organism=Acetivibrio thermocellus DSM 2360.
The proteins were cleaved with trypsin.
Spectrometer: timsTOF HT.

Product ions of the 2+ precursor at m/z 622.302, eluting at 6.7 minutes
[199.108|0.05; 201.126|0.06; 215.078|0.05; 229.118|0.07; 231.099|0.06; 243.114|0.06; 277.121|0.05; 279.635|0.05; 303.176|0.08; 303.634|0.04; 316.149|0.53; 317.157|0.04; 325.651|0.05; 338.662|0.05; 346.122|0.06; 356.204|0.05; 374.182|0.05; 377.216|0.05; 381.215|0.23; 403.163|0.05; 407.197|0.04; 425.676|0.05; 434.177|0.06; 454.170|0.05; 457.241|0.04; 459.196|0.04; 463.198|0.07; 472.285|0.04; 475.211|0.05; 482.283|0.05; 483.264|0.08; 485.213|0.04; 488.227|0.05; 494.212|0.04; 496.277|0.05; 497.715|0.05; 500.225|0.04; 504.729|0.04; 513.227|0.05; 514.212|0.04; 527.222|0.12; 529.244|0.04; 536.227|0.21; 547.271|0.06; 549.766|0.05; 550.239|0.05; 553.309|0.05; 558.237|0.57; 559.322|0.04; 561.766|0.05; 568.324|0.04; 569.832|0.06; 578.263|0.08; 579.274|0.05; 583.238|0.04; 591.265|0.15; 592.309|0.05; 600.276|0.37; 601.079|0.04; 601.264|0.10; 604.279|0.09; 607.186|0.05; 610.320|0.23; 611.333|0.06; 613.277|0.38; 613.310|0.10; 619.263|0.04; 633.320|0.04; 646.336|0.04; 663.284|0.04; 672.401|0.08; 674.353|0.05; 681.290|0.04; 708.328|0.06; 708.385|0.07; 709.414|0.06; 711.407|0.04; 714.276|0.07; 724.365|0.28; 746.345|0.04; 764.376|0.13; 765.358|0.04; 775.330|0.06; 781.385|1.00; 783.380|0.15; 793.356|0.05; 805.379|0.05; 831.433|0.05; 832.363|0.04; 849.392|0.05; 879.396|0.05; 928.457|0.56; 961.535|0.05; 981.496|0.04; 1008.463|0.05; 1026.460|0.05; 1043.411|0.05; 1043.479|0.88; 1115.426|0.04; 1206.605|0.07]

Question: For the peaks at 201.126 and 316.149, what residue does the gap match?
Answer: Observed difference: 115.023. Matching residue: aspartate (D). Residue mass: 115.027.

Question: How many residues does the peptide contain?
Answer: Its length is 12 residues.

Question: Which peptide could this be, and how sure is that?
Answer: SIDFGNGATSFK - near certain, 99%

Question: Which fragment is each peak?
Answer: y3 (381.215); y5 (553.309); y6 (610.320); y7 (724.365); y8 (781.385); y9 (928.457); y10 (1043.479); b2 (201.126); b3 (316.149); y6-H2O (592.309); y10-NH3 (1026.460); int. ATSF (407.197)